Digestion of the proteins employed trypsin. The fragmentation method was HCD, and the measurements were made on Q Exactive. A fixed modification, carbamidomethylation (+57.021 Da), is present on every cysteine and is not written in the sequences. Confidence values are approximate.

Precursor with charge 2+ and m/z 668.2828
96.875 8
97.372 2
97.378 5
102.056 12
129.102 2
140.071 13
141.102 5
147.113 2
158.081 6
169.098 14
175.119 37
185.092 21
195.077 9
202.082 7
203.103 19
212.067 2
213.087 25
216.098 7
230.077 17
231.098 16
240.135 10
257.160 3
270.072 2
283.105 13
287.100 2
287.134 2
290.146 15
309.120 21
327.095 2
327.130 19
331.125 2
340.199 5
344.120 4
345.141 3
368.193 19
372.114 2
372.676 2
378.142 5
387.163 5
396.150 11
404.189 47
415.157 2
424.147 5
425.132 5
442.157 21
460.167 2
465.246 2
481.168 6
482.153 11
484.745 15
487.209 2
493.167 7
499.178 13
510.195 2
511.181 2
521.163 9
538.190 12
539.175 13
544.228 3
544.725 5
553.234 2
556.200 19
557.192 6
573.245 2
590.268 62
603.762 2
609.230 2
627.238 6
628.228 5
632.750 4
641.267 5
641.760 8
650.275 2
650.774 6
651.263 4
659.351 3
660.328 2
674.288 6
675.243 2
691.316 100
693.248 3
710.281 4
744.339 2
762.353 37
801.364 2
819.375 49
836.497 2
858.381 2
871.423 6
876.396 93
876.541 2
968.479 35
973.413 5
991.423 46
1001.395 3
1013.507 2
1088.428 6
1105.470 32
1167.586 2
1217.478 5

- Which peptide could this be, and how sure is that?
  ETNDGGATWNDR (confidence 99%)

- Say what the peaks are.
  102.056 is a1 | 175.119 is y1 | 202.082 is internal ND-CO | 203.103 is a2 | 213.087 is b2-H2O | 216.098 is internal TN | 230.077 is internal ND | 231.098 is b2 | 287.100 is internal NDG | 287.134 is internal GGAT | 290.146 is y2 | 327.130 is b3-H2O | 331.125 is internal TND | 344.120 is internal NDGG | 345.141 is b3 | 372.676 is y6-H2O 2+ | 387.163 is y3-NH3 | 404.189 is y3 | 442.157 is b4-H2O | 460.167 is b4 | 487.209 is y9-H2O 2+ | 499.178 is b5-H2O | 544.228 is y10-H2O 2+ | 544.725 is y10-NH3 2+ | 553.234 is y10 2+ | 556.200 is b6-H2O | 573.245 is y4-NH3 | 590.268 is y4 | 603.762 is y11 2+ | 627.238 is b7-H2O | 674.288 is y5-NH3 | 691.316 is y5 | 744.339 is y6-H2O | 762.353 is y6 | 801.364 is y7-H2O | 819.375 is y7 | 858.381 is y8-H2O | 876.396 is y8 | 973.413 is y9-H2O | 991.423 is y9 | 1105.470 is y10
Probable second peptide in the scan: PAAQPPDNEIQR, charge 2, m/z 668.34; its peaks: 169.098 is b2 | 240.135 is b3 | 368.193 is b4 | 465.246 is b5 | 659.351 is y5 | 871.423 is y7 | 968.479 is y8